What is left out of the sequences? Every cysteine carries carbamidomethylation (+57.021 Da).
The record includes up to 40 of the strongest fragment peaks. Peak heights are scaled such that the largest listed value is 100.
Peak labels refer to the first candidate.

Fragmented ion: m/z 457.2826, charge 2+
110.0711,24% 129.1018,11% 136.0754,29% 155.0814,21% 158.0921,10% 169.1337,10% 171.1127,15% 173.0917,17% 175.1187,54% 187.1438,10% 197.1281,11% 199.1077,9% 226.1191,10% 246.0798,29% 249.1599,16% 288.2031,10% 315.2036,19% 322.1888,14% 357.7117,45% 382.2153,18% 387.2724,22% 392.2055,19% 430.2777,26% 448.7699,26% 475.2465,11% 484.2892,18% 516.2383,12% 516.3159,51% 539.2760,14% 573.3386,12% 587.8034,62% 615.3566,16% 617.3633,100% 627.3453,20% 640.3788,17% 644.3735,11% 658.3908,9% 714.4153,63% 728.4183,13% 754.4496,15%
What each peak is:
* 175.1187 = y1 +R
* 430.2777 = y4 +GVV
* 658.3908 = y6 +LD
* 484.2892 = b4
* 640.3788 = b6 +GV
* 158.0921 = y1-NH3
* 448.7699 = precursor-NH3^2
Best match: RVLDGVVR (confidence 0.99)
Mods: none
Chemical formula: C39H72N14O11
Calculated monoisotopic mass: 912.5505 Da
Error: +0.2 ppm
Explained intensity: 18%
Cleavages seen: 4 of 7
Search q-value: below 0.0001
Protein match: Phosphoribosylformylglycinamidine synthase subunit PurL (purL, P9WHL7)
Position in protein: 166-173
Species: Mycobacterium tuberculosis

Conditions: Taxonomy: Mycobacterium tuberculosis H37Rv. Peptides were produced with trypsin as the protease. The instrument in this experiment was Orbitrap Eclipse.